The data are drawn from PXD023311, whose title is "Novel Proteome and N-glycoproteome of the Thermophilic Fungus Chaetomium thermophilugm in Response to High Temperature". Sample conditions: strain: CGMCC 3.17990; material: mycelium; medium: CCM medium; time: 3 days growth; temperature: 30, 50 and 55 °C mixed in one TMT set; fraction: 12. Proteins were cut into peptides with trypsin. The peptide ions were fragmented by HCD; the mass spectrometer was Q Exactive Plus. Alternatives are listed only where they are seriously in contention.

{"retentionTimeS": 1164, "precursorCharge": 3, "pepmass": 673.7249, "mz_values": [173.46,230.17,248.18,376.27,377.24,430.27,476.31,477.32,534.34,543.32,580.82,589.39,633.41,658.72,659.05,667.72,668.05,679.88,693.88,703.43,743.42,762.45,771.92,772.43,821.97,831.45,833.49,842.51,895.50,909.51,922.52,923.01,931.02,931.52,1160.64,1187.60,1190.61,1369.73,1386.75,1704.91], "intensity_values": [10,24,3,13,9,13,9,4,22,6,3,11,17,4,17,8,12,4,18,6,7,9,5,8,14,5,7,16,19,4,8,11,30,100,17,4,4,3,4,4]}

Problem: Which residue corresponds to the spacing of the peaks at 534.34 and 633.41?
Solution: Gap 99.07: valine (V), residue mass 99.07.

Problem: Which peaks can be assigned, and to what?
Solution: 376.27 y1+ +K[TMT6plex]; 477.32 y2+ +T; 534.34 y3+ +G; 633.41 y4+ +V; 762.45 y5+ +E; 833.49 y6+ +A; 1160.64 y9+ +PET; 580.82 y9++; 772.43 y12++ +LNR; 821.97 y13++ +V; 377.24 b1+ +[TMT6plex]-F; 476.31 b2+ +V; 589.39 b3+ +L; 703.43 b4+ +N; 430.27 b5++ +R; 543.32 b7++ +PE; 1386.75 b10+ +TAE; 693.88 b10++; 743.42 b11++ +V; 771.92 b12++ +G; 842.51 b5-NH3+; 1369.73 b10-NH3+; 667.72 precursor-H2O+++; 668.05 precursor-NH3+++; 230.17 intact tag

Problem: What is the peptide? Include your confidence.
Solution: [TMT6plex]-FVLNRPETAEVGTK[TMT6plex] 99%

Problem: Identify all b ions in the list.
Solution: b1, b2, b3, b4, b5, b7, b10, b11 and b12.

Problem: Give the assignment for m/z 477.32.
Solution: Ion y2+ is the peak at m/z 477.32: the last 2 residues (TK), charge 1+.

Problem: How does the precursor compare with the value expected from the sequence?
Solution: theoretical_mz=673.7261; error=-1.9 ppm.